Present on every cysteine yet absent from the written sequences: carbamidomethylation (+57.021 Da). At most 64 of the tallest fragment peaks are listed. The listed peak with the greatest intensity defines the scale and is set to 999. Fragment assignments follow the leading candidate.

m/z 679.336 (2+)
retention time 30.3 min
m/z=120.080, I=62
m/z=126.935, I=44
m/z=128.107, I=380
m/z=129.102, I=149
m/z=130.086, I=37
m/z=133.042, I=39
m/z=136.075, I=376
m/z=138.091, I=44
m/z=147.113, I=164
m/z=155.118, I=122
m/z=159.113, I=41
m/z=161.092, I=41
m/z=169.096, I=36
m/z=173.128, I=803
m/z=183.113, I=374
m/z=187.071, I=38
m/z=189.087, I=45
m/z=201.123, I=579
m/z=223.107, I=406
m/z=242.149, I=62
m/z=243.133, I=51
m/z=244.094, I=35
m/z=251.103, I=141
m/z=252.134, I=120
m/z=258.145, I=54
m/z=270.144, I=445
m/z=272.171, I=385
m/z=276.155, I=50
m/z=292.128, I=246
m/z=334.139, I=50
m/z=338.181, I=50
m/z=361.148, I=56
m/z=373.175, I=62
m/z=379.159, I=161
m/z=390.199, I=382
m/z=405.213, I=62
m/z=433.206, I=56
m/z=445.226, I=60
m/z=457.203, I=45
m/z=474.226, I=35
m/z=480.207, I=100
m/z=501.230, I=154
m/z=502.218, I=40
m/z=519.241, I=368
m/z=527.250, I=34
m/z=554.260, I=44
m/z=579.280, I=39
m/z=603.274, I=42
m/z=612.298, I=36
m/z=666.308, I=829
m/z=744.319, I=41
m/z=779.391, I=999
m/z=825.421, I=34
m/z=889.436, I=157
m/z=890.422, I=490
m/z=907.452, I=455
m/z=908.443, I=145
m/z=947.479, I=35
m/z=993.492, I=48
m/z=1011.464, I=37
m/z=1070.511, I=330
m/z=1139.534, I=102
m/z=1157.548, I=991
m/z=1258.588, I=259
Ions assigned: y1 at 147.113, y2 at 276.155, y3 at 390.199, y4 at 519.241, y5 at 666.308, y6 at 779.391, y7 at 907.452, y8 at 1070.511, y9 at 1157.548, y10 at 1258.588, b2 at 201.123, b5 at 579.280, y1-H2O at 129.102, y1-NH3 at 130.086, y2-H2O at 258.145, y3-NH3 at 373.175, y4-H2O at 501.230, y4-NH3 at 502.218, y7-H2O at 889.436, y7-NH3 at 890.422, y7-H2O 2+ at 445.226, y8-NH3 2+ at 527.250, y9-H2O at 1139.534, b2-H2O at 183.113, b3-H2O at 270.144, b4-H2O at 433.206, a2 at 173.128, internal TS-CO at 161.092, internal TS at 189.087, internal SY-CO at 223.107, internal QL at 242.149, internal EN at 244.094, internal SY at 251.103, internal YQ at 292.128, internal SYQ-H2O at 361.148, internal SYQ at 379.159, internal YQL at 405.213, internal TSYQ at 480.207, immonium F at 120.080, immonium Y at 136.075
Shortlist:
#1 VTSYQLFENEK: confident
PTMs: none | Formula: C61H92N14O21 | Measured neutral mass: 1356.657 Da | Stretches of unproven order: none

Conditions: The enzyme used for digestion was trypsin. The experiment used HCD for fragmentation.